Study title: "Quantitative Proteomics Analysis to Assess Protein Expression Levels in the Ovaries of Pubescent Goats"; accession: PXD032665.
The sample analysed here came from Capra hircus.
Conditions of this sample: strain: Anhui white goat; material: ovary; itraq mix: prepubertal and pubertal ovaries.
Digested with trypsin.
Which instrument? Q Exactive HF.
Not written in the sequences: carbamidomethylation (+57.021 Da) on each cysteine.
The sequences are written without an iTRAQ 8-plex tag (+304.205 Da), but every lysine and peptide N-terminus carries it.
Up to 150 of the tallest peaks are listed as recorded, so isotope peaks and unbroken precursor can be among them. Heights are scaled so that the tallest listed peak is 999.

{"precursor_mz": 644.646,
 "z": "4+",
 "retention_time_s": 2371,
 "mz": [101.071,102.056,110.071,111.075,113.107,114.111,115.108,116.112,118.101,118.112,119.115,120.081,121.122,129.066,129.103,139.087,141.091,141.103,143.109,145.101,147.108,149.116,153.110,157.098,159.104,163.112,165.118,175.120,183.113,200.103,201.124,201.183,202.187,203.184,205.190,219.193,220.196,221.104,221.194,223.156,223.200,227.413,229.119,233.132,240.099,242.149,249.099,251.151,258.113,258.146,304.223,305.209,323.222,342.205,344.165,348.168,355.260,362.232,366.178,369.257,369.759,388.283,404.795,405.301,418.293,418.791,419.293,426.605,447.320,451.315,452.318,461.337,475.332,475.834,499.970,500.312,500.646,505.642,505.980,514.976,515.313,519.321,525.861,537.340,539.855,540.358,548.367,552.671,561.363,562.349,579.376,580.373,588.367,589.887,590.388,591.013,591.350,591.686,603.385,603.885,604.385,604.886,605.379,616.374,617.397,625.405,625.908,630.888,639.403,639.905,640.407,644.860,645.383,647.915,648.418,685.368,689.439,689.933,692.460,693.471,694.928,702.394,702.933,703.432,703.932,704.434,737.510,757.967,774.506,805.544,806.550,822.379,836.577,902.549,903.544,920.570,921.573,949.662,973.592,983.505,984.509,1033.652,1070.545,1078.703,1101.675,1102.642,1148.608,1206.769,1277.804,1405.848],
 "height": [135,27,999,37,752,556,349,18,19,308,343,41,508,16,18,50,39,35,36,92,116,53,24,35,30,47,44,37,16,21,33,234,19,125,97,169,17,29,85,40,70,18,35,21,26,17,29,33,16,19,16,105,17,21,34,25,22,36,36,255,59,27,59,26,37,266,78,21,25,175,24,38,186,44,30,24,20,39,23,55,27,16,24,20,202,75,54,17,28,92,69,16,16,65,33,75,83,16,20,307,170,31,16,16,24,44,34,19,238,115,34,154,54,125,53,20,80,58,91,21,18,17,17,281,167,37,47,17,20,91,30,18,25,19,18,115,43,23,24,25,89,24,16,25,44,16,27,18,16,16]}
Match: KVIEQAQHIN[+0.9840]LLQK
Reliability: almost certain, 99%
Modifications: deamidation on N10 | Theoretical neutral mass: 2574.5625 Da | Explained intensity: 69% | Bond coverage: 13 of 13 | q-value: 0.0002 | Residues the ladder does not order: none
Ion assignments:
| m/z | ion |
|---|---|
| 110.07 | imm H |
| 113.11 | reporter ion |
| 114.11 | reporter ion |
| 121.12 | reporter ion |
| 115.11 | reporter ion |
| 119.12 | reporter ion |
| 118.11 | reporter ion |
| 603.89 | b5²⁺ |
| 703.43 | b7²⁺ |
| 418.79 | b2²⁺ |
| 369.26 | b1²⁺ |
| 639.40 | b6²⁺ |
| 539.86 | b4²⁺ |
| 475.33 | b3²⁺ |
| 451.32 | y1 |
| 604.39 | b5²⁺ M+1 |
| 703.93 | b7²⁺ M+1 |
| 101.07 | imm Q |
| 920.57 | y5 |
| 639.91 | b6²⁺ M+1 |
| 305.21 | cleaved tag |
| 562.35 | y2-NH3 |
| 805.54 | y4 |
| 692.46 | y3 |
| 591.35 | b10³⁺ M+1 |
| 419.29 | b2²⁺ M+1 |
| 591.01 | b10³⁺ |
| 540.36 | b4²⁺ M+1 |
| 579.38 | y2 |
| 369.76 | b1²⁺ M+1 |
| 514.98 | b8³⁺ |
| 737.51 | b1 |
| 475.83 | b3²⁺ M+1 |
| 921.57 | y5 M+1 |
| 223.16 | int(HI-CO) |
| 704.43 | b7²⁺ M+2 |
| 111.08 | imm H M+1 |
| 366.18 | int(HIN[+0.9840]) |
| 229.12 | int(IN[+0.9840]) |
| 640.41 | b6²⁺ M+2 |
| 201.12 | int(IN[+0.9840]-CO) |
| 251.15 | int(HI) |
| 604.89 | b5²⁺ M+2 |
| 806.55 | y4 M+1 |
| 561.36 | y2-H2O |
| 515.31 | b8³⁺ M+1 |
| 102.06 | imm E |
| 1078.70 | b4 |
| 836.58 | b2 |
| 1033.65 | y6 |
| 452.32 | y1 M+1 |
| 949.66 | b3 |
| 200.10 | int(QA) |
| 118.10 | reporter ion |
| 630.89 | b6-NH3²⁺ |
| 116.11 | reporter ion |
| 1206.77 | b5 |
| 242.15 | int(LQ) |
| 552.67 | b9³⁺ |
| 1277.80 | b6 |
| 1405.85 | b7 |
| 591.69 | b10³⁺ M+2 |